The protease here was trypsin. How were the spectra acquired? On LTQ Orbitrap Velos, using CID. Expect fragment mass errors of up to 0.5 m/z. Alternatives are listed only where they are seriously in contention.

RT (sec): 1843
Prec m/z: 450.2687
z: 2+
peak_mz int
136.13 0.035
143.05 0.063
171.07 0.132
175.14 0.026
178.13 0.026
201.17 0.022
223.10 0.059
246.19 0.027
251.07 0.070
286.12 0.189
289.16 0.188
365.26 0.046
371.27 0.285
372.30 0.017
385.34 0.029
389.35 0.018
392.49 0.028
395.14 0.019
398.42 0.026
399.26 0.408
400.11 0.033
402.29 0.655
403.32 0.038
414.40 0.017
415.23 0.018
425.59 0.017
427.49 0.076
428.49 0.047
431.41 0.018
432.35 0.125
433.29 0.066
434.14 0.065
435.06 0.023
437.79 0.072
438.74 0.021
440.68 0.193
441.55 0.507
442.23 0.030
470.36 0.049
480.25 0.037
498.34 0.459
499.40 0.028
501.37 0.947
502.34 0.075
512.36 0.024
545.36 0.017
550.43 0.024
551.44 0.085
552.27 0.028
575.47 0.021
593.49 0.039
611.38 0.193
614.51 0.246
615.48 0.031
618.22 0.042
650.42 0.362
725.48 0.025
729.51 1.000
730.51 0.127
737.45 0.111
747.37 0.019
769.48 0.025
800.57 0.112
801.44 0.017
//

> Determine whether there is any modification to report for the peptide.
The answer is no.

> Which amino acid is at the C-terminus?
Arginine, symbol R.

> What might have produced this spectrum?
VADIVLNR
Posterior probability: 0.99

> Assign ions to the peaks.
729.51 y6, 501.37 y4, 402.29 y3, 441.55 prec-H2O^2, 498.34 b5, 399.26 b4, 371.27 a4, 614.51 y5, 611.38 b6, 286.12 b3, 289.16 y2, 171.07 b2, 730.51 y6+i, 800.57 y7, 502.34 y4+i, 470.36 a5, 365.26 y6^2, 593.49 b6-H2O, 403.32 y3+i, 480.25 b5-H2O, 400.11 b4+i, 615.48 y5+i, 385.34 y3-NH3, 499.40 b5+i, 175.14 y1, 725.48 b7, 801.44 y7+i

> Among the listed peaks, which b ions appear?
b2, b3, b4, b5, b6 and b7.

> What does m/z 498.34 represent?
The peak at m/z 498.34 belongs to b5, i.e. the first 5 residues (VADIV), charge 1+.

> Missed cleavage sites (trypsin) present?
No.